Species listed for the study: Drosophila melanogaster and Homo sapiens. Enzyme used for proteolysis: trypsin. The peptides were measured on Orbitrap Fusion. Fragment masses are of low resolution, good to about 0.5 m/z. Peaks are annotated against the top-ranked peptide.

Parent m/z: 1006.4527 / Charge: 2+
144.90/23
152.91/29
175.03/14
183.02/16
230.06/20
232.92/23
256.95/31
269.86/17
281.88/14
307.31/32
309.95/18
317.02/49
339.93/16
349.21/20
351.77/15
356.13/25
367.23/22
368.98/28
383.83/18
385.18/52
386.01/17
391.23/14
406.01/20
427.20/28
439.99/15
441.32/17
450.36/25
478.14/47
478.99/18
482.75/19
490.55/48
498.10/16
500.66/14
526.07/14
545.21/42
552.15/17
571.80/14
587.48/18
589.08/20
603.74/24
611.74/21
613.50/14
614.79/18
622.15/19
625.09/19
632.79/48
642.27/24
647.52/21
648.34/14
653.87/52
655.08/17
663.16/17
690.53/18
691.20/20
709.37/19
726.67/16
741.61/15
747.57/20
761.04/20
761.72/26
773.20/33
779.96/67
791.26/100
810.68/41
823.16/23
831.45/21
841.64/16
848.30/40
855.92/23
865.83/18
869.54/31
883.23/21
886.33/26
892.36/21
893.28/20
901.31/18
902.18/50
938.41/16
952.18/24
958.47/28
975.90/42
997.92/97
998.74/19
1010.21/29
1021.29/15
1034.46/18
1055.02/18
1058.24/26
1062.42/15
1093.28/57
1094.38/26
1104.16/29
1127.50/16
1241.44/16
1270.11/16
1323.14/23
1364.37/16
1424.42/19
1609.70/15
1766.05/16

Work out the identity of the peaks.
y1 at 175.03 | b2 at 230.06 | b3 at 317.02 | y4 at 478.14 | y4 M+1 at 478.99 | b6 at 589.08 | b8-H2O at 773.20 | y7 or b8 at 791.26 | y16^2+ at 848.30 | y8 at 892.36 | b9-H2O at 901.31 | y10 at 1093.28 | y10 M+1 at 1094.38

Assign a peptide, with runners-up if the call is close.
- TQSSANTTQSNTPESATMR 99%

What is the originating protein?
CLIP-associating protein (chb, Q9NBD7, Drosophila melanogaster), residues 1189 to 1207.

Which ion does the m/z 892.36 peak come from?
At m/z 892.36: y8, corresponding to the last 8 residues (TPESATMR), charge 1+.

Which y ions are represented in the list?
y1, y4, y8, y10 and y16.